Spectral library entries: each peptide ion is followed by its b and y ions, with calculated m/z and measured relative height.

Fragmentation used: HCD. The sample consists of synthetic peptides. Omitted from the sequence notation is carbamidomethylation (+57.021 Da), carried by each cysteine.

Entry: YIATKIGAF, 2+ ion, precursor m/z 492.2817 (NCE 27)
> 166.086 4 "y1",
> 237.123 1 "y2",
> 277.155 26 "b2",
> 348.192 3 "b3",
> 407.229 2 "y4",
> 410.750 1 "y8²⁺",
> 535.324 6 "y5",
> 636.372 14 "y6",
> 707.409 100 "y7",
> 818.477 1 "b8",
> 820.493 7 "y8"

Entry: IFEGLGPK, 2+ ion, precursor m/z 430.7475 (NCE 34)
> 147.113 7 "y1",
> 244.166 42 "y2",
> 261.160 7 "b2",
> 301.187 68 "y3",
> 414.271 12 "y4",
> 471.293 45 "y5",
> 600.335 78 "y6",
> 747.404 100 "y7"

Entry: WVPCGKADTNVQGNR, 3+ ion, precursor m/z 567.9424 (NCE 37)
> 175.119 25 "y1",
> 286.155 25 "b2",
> 287.159 5 "y5²⁺",
> 289.162 6 "y2",
> 346.183 52 "y3",
> 474.242 94 "y4",
> 551.784 11 "y10²⁺",
> 573.310 43 "y5",
> 580.294 17 "y11²⁺",
> 660.310 67 "y12²⁺",
> 687.353 28 "y6",
> 708.836 82 "y13²⁺",
> 758.370 1 "y14²⁺",
> 788.401 65 "y7",
> 903.428 59 "y8",
> 974.465 100 "y9",
> 1102.560 14 "y10",
> 1159.581 56 "y11",
> 1319.612 11 "y12"

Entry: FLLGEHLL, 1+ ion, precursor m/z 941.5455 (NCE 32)
> 261.160 17 "b2",
> 382.245 68 "y3",
> 511.287 10 "y4",
> 560.308 8 "b5",
> 568.309 29 "y5",
> 681.393 33 "y6",
> 697.367 100 "b6",
> 794.477 6 "y7",
> 810.451 64 "b7"

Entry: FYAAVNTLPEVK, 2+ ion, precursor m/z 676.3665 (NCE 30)
> 147.113 12 "y1",
> 246.181 16 "y2",
> 311.139 67 "b2",
> 375.224 3 "y3",
> 382.176 51 "b3",
> 453.213 15 "b4",
> 472.277 100 "y4",
> 585.361 13 "y5",
> 686.408 12 "y6",
> 800.451 47 "y7",
> 899.520 33 "y8",
> 970.557 32 "y9",
> 1041.594 63 "y10",
> 1204.657 5 "y11"

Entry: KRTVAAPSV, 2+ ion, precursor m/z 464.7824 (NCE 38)
> 118.086 8 "y1",
> 205.118 16 "y2",
> 278.682 2 "b5²⁺",
> 285.203 4 "b2",
> 302.171 38 "y3",
> 314.200 3 "b6²⁺",
> 362.727 9 "b7²⁺",
> 373.208 2 "y4",
> 386.251 2 "b3",
> 406.243 2 "b8²⁺",
> 485.319 6 "b4",
> 556.357 35 "b5",
> 627.394 100 "b6",
> 811.478 6 "b8"